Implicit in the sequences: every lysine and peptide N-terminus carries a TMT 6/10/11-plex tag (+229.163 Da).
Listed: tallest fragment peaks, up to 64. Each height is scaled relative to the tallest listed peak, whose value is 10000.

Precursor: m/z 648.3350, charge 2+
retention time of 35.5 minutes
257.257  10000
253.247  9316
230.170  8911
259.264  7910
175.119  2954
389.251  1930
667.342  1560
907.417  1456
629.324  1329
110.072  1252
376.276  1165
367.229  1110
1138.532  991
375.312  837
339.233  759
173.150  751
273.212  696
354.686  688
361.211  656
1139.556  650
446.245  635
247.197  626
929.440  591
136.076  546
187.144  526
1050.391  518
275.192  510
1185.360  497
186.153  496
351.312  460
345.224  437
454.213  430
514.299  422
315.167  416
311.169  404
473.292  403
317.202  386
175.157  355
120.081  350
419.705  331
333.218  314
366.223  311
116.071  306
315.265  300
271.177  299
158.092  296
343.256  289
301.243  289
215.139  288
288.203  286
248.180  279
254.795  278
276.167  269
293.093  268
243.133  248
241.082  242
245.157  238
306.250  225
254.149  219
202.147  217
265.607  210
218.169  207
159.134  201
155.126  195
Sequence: HFDYDTIR
Reliability: 0.99
Mods: only the fixed ones; Formula: C56[13C]4H87N14[15N]O17; Monoisotopic mass: 1294.6509 Da; Precursor error: +3.5 ppm; Share of listed intensity explained: 35%; Bonds covered: 6 of 7; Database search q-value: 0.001; From protein: Thioredoxin-like fold domain-containing protein (KIW84_072061, A0A9D4VMF1); Position in protein: 44-51; Taxon: Pisum sativum; Neutral mass: 1294.655 Da; Residues the ladder does not order: Y4-D5
Explained peaks: 175.119 [y1], 288.203 [y2], 389.251 [y3], 667.342 [y5], 929.440 [y7], 367.229 [b1], 514.299 [b2], 629.324 [b3], 907.417 [b5], 454.213 [b5(2+)], 158.092 [y1-NH3], 271.177 [y2-NH3], 339.233 [a1], 110.072 [imm H], 120.081 [imm F], 136.076 [imm Y], 230.170 [intact tag]

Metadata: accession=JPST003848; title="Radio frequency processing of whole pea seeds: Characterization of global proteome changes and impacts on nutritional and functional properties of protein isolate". In terms of species, the sample is from Lathyrus oleraceus subsp. oleraceus. Digestion: trypsin. What were the spectra measured on? Q Exactive.